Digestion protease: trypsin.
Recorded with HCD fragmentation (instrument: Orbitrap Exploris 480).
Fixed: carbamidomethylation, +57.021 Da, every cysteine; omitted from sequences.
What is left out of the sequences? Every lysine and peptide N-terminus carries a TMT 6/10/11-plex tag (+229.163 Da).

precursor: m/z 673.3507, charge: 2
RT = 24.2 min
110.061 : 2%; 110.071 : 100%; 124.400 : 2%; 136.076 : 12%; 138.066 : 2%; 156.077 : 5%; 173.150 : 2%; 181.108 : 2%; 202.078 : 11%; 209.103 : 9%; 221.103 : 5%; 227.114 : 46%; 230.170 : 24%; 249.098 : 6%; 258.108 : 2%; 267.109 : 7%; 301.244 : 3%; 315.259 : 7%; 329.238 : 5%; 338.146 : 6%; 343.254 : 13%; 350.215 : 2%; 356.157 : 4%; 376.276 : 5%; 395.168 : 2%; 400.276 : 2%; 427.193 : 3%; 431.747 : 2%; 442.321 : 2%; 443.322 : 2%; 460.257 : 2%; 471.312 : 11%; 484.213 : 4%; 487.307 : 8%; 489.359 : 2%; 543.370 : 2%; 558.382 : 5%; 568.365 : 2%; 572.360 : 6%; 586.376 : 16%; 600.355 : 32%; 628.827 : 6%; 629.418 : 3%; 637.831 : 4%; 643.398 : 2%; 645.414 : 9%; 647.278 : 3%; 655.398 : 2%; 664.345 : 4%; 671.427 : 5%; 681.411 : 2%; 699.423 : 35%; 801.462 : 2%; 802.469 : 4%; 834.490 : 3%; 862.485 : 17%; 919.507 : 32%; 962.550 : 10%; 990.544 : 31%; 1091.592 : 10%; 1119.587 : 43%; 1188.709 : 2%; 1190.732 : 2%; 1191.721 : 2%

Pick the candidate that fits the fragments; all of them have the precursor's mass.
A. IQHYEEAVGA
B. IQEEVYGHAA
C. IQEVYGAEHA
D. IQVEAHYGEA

Candidate C.

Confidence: very high
Annotation:
immonium H: 110.071
immonium Y: 136.076
y(2)-H2O: 209.103
y(2): 227.114
whole tag: 230.170
int. EH-H2O: 249.098
int. QE: 258.108
int. EH: 267.109
a(1): 315.259
y(3)-H2O: 338.146
b(1): 343.254
y(3): 356.157
int. GAEH: 395.168
y(4): 427.193
a(2): 443.322
b(2): 471.312
y(5): 484.213
a(3): 572.360
b(3): 600.355
b(9) 2+: 628.827
y(6): 647.278
precursor-H2O 2+: 664.345
a(4): 671.427
b(4)-H2O: 681.411
b(4): 699.423
a(5): 834.490
b(5): 862.485
b(6): 919.507
a(7): 962.550
b(7): 990.544
a(8): 1091.592
b(8): 1119.587